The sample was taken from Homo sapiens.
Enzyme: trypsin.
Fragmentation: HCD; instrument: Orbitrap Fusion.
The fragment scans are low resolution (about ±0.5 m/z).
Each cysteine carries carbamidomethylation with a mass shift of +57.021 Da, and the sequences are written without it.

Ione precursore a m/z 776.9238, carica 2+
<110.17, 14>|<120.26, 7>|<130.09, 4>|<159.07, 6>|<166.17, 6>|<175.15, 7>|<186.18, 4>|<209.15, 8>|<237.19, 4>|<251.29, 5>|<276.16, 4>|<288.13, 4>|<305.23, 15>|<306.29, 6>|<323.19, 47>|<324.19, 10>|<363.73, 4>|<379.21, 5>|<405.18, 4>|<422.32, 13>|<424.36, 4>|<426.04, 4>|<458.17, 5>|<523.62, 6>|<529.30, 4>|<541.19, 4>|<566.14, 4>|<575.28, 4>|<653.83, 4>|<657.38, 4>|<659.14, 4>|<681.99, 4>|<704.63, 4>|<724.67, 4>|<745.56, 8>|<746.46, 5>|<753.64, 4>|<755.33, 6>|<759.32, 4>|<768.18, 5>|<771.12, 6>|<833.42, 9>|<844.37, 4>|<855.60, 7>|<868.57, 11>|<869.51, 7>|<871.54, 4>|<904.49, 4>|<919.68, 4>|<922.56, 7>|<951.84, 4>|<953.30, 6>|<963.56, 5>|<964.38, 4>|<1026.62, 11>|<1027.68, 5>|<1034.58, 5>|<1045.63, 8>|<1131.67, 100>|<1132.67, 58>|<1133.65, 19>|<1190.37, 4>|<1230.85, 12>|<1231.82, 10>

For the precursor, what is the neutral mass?
By the relation M = (m/z − 1.00728) × 2, M is 1551.833 Da.

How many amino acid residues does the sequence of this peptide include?
Number of residues: 13.

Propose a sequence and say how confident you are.
1. NAHVPLWNYAVLR: secure

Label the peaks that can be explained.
{"1131.67": "y9", "1132.67": "y9 isotope", "323.19": "b3", "305.23": "b3-H2O", "110.17": "H immonium", "422.32": "b4", "1230.85": "y10", "1231.82": "y10 isotope", "175.15": "y1", "159.07": "W immonium", "1034.58": "y8", "405.18": "b4-NH3", "288.13": "y2", "186.18": "b2"}